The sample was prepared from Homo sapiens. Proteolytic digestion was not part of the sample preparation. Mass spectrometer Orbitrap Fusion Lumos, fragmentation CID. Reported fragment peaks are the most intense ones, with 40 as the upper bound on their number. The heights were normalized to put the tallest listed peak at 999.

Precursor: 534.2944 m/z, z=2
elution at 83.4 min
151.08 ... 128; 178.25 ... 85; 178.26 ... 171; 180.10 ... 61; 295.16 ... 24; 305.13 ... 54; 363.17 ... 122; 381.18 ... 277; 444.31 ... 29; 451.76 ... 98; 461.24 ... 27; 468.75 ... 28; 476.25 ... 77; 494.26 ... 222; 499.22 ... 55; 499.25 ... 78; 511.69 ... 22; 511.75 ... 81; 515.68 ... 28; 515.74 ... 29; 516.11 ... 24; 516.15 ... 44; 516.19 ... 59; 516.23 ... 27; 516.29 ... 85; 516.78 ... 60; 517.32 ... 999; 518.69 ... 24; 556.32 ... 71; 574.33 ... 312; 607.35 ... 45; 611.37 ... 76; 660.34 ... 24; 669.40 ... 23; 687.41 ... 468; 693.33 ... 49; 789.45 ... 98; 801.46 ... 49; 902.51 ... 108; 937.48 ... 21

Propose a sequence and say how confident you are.
LM[Oxidation]SLIINTF (99%)

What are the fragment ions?
y3-H2O (363.17), y3 (381.18), b4 (461.24), y4-H2O (476.25), y4 (494.26), b5-H2O (556.32), b5 (574.33), y5 (607.35), b6-H2O (669.40), b6 (687.41), y7-H2O (789.45), b7 (801.46), b8 (902.51)

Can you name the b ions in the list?
b4, b5, b6, b7 and b8.

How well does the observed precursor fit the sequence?
The calculated m/z comes out at 534.2939, for an error of +0.9 ppm.

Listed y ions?
y3, y4 and y5.

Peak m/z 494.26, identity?
Ion: y4. m/z: 494.26. Corresponds to the last 4 residues (INTF), charge 1+.